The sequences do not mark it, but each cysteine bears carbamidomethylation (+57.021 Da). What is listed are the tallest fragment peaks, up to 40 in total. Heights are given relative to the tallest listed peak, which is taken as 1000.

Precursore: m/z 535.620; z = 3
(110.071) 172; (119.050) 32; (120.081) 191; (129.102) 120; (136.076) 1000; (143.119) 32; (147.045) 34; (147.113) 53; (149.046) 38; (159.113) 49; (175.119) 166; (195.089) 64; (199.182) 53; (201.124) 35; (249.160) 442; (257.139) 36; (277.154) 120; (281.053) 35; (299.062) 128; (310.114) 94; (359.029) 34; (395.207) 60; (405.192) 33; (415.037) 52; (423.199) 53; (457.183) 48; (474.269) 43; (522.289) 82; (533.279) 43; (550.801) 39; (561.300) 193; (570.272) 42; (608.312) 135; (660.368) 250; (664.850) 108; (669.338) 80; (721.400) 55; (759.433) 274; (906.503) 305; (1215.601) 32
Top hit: YLLN(+0.98)GHFVVSAVER
Confidence in the match: 99%
Modifications: deamidation on N4 | Monoisotopic mass: 1603.8358 Da | Share of listed intensity explained: 80% | Backbone bonds with an ion: 11 of 13 | Neutral mass: 1603.838 Da | Residues whose order the peaks leave open: A11-E13
Fragment ions:
110.071 → immonium H
120.081 → immonium F
136.076 → immonium Y
175.119 → y1
195.089 → int(GH)
249.160 → a2
277.154 → b2
310.114 → int(N(+0.98)GH)
423.199 → int(LN(+0.98)GH)
457.183 → int(N(+0.98)GHF)
474.269 → y4
522.289 → y9^2+
550.801 → y10^2+
561.300 → y5
608.312 → y11^2+
660.368 → y6
664.850 → y12^2+
721.400 → y13^2+
759.433 → y7
906.503 → y8
1215.601 → y11

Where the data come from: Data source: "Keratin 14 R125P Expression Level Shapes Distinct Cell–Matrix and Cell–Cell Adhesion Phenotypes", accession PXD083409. The biological material was derived from Homo sapiens. Sample conditions: material: integrin adhesion complexes from keratinocytes; time: 72 h culture; extract: DTBP-crosslinked integrin adhesion complex isolation, in-gel trypsin digestion. Digestion of the proteins employed trypsin. The peptides were measured on Q Exactive HF.